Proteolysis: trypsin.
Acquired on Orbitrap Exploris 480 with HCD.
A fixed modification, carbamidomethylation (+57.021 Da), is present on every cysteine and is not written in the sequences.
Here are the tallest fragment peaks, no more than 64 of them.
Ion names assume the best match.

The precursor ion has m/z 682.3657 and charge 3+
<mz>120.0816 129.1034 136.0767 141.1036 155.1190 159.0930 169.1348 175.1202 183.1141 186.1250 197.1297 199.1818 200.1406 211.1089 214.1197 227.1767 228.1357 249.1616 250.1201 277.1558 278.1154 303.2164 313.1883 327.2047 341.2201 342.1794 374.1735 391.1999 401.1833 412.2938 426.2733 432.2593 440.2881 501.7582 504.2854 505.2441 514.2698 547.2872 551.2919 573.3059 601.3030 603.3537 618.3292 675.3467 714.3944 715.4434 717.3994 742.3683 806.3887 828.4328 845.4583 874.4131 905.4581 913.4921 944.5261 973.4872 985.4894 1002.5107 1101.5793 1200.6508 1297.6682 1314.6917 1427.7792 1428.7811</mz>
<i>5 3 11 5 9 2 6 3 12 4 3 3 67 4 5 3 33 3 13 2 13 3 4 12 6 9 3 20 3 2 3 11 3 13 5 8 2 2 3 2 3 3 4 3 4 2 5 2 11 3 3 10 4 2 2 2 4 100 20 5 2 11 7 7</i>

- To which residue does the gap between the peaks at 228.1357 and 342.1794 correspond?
  Peak-to-peak difference 114.0437; matches asparagine (N), residue mass 114.0429.

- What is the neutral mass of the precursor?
  First m/z − 1.00728, then × 3: 2044.075 Da.

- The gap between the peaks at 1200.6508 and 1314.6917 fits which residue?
  The peaks are 114.0409 apart, matching asparagine (N) with residue mass 114.0429.

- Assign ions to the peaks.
  y2 303.22
y3 432.26
y4 547.29
y5 675.35
y6 806.39
y7 905.46
y8 1002.51
y8++ 501.76
y9 1101.58
y9++ 551.29
y10 1200.65
y11 1314.69
y12 1427.78
y12++ 714.39
b2 228.14
b3 342.18
b4 505.24
b5 618.33
b7 845.46
b8 944.53
y1-H2O 129.10
y8-NH3 985.49
y11-NH3 1297.67
b2-NH3 211.11
b5-NH3 601.30
b7-NH3 828.43
a2 200.14
int(VP-CO) 169.13
int(NV-CO) 186.13
int(VP) 197.13
int(IL-CO) 199.18
int(NV) 214.12
int(IL) 227.18
int(YI-CO) 249.16
int(NY-CO) 250.12
int(YI) 277.16
int(NY) 278.12
int(NVV) 313.19
int(LNV) 327.20
int(ILN) 341.22
int(INY) 391.20
int(DER) 401.18
int(LNVV) 426.27
int(ILNV) 440.29
int(INYI) 504.29
Imm-Y 136.08
y12 iso1 1428.78

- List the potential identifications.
  NINYILNVVPVMQDERK - very high, 99%